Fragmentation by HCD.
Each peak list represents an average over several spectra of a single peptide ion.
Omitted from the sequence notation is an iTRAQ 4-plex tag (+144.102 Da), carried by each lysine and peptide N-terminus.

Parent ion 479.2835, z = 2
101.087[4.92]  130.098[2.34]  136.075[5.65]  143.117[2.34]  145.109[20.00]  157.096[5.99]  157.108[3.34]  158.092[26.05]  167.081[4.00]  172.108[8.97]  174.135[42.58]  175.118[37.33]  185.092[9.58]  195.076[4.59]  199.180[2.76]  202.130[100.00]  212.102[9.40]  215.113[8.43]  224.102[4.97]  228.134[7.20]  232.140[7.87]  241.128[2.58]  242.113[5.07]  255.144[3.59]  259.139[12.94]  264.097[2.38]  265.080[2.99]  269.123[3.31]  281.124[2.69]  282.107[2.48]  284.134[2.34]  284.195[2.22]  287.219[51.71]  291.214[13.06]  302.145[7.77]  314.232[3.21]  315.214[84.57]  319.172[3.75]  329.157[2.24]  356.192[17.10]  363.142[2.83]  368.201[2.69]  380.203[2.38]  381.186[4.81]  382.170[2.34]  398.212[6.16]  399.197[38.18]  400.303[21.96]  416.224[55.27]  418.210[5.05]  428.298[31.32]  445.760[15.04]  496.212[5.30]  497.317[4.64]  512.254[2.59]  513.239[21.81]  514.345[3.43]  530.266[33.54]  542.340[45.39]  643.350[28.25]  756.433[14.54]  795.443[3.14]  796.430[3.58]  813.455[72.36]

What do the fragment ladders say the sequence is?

The precursor sits at m/z 479.2835 with charge 2+, so the neutral mass is 956.552 Da.

y ladder from the C-terminus, baseline water + proton = 19.018:
y1 175.118: +156.100 = R
y2 232.140: +57.022 = G
y3 319.172: +87.032 = S
y4 416.224: +97.052 = P
y5 530.266: +114.042 = N
y6 643.350: +113.084 = L/I
y7 756.433: +113.083 = L/I
Step from the last y ion to MH+: 201.13 = G with the terminal +144.10

For the b series, read from the N-terminus and start from a proton (1.007):
b1 202.130: +201.123 = G with the terminal +144.10
b2 315.214: +113.084 = L/I
b3 428.298: +113.084 = L/I
b4 542.340: +114.042 = N

The assignment is GLINPSGR, and calculation gives its mass as 956.553 Da. Caveat: nothing in these steps tells L from I.

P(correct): 99%
What each peak is: 202.130 b(1); 315.214 b(2); 416.224 y(4); 287.219 a(2); 542.340 b(4); 174.135 a(1); 399.197 y(4)-17; 175.118 y(1); 530.266 y(5); 428.298 b(3); 643.350 y(6); 158.092 y(1)-17; 400.303 a(3); 513.239 y(5)-17; 145.109 intact tag; 756.433 y(7); 185.092 int PS; 212.102 int NP; 215.113 y(2)-17; 232.140 y(2); 302.145 y(3)-17; 228.134 int IN; 398.212 y(4)-18; 157.096 int PS-28; 242.113 int PSG; 224.102 int PSG-18; 167.081 int PS-18; 319.172 y(3); 514.345 a(4); 157.108 y(1)-18; 512.254 y(5)-18